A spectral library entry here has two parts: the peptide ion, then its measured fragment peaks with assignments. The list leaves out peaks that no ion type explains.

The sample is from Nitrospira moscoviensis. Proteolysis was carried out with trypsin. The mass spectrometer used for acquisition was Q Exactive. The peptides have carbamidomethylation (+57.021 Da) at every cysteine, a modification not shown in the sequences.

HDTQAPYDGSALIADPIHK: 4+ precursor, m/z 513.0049
	(147.112;54) y1
	(253.092;65) b2
	(266.159;46) y2-H2O
	(284.171;57) y2
	(331.124;26) internal-DGSA
	(376.150;20) internal-PYD
	(482.200;46) b4
	(494.305;100) y4
	(553.237;76) b5
	(680.370;32) y6
	(793.455;36) y7
	(906.531;22) y8
Certainty: 0.99

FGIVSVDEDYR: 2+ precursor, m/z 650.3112
	(112.087;3) immonium R-NH3
	(120.080;52) immonium F
	(136.075;10) immonium Y
	(143.117;8) internal-GI-CO
	(158.092;5) y1-NH3
	(159.112;7) internal-VS-CO
	(171.112;5) internal-GI
	(175.118;24) y1
	(177.102;7) a2
	(185.164;14) internal-IV-CO
	(187.107;8) internal-VS
	(205.096;38) b2
	(213.159;3) internal-IV
	(245.076;3) internal-DE
	(270.181;3) internal-GIV
	(290.185;6) a3
	(302.134;3) internal-SVD
	(318.179;37) b3
	(321.153;7) y2-NH3
	(338.180;100) y2
	(360.100;5) internal-DED
	(436.180;3) y3-NH3
	(453.209;7) y3
	(582.249;21) y4
	(680.247;3) y5-NH3
	(697.277;19) y5
	(796.340;15) y6
	(883.375;70) y7
	(982.442;43) y8
	(1152.542;7) y10
Certainty: 0.99

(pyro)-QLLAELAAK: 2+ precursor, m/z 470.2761
	(84.045;2) a1
	(84.081;3) immonium K-NH3
	(86.096;100) immonium L/I
	(129.102;8) y1-H2O
	(130.085;4) y1-NH3
	(147.112;11) y1
	(157.132;6) internal-LA-CO
	(173.091;1) internal-AE-CO
	(185.127;7) internal-LA
	(197.127;13) a2
	(200.138;2) y2-H2O
	(201.086;8) internal-AE
	(218.148;15) y2
	(225.122;4) b2
	(243.133;2) internal-EL
	(289.185;11) y3
	(296.158;3) internal-LAE-H2O
	(310.211;3) a3
	(314.169;12) internal-LAE
	(338.205;10) b3
	(385.206;5) internal-AELA
	(402.269;11) y4
	(409.241;3) b4
	(513.300;3) y5-H2O
	(531.310;13) y5
	(602.346;22) y6
	(715.427;2) y7
Certainty: 0.99